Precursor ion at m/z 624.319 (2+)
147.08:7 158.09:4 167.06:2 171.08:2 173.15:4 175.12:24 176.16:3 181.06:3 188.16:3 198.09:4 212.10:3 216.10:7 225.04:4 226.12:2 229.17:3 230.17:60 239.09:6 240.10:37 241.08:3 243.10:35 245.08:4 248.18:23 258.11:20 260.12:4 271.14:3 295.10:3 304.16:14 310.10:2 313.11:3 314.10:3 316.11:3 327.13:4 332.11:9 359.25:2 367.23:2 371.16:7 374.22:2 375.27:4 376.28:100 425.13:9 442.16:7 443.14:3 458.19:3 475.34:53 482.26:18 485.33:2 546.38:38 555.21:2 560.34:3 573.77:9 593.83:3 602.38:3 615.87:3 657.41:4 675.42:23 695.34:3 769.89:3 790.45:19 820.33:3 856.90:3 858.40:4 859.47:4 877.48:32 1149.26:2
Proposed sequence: [Acetyl]-AEQSDEAVK[TMT6plex]
Probability correct: 99%
Calculated mass: 1246.6244 Da | Intensity explained: 69% | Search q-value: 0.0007 | Taxon: Homo sapiens | Neutral mass: 1246.623 Da | Order taken from the database: A1-E2
Fragment assignments:
147.08 7 unassigned
158.09 4 unassigned
167.06 2 unassigned
171.08 2 unassigned
173.15 4 unassigned
175.12 24 unassigned
176.16 3 unassigned
181.06 3 unassigned
188.16 3 unassigned
198.09 4 int. QS-H2O
212.10 3 unassigned
216.10 7 int. QS
225.04 4 unassigned
226.12 2 unassigned
229.17 3 unassigned
230.17 60 tag ion
239.09 6 unassigned
240.10 37 int. EQ-H2O
241.08 3 unassigned
243.10 35 b2
245.08 4 int. DE
248.18 23 unassigned
258.11 20 int. EQ
260.12 4 unassigned
271.14 3 unassigned
295.10 3 unassigned
304.16 14 unassigned
310.10 2 unassigned
313.11 3 unassigned
314.10 3 int. SDE-H2O
316.11 3 int. DEA
327.13 4 unassigned
332.11 9 int. SDE
359.25 2 y1-NH3
367.23 2 unassigned
371.16 7 b3
374.22 2 unassigned
375.27 4 unassigned
376.28 100 y1
425.13 9 unassigned
442.16 7 unassigned
443.14 3 unassigned
458.19 3 b4
475.34 53 y2
482.26 18 unassigned
485.33 2 unassigned
546.38 38 y3
555.21 2 b5-H2O
560.34 3 unassigned
573.77 9 unassigned
593.83 3 unassigned
602.38 3 unassigned
615.87 3 unassigned
657.41 4 y4-H2O
675.42 23 y4
695.34 3 unassigned
769.89 3 unassigned
790.45 19 y5
820.33 3 unassigned
856.90 3 unassigned
858.40 4 unassigned
859.47 4 y6-H2O
877.48 32 y6
1149.26 2 unassigned

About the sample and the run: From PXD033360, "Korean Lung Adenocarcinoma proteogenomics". Taxon: Homo sapiens. Proteogenomic study of lung adenocarcinoma in never-smokers lacking EGFR and ALK alterations, integrating genome, transcriptome and TMT-based proteome and phosphoproteome of tumors and adjacent normal tissue. Tumors were classified into proliferation, immune, angiogenesis and metabolism subgroups with distinct outcomes. Each run is one high-pH fraction of a TMT 10-plex set mixing several patients' samples. The sample: material: lung tissue; clinical group: never-smoker lung adenocarcinoma without EGFR or ALK alteration; extract: tryptic peptides, high-pH reversed-phase fraction, global proteome; fraction: 12. Digested with trypsin. The instrument was Q Exactive, and the fragmentation method was HCD.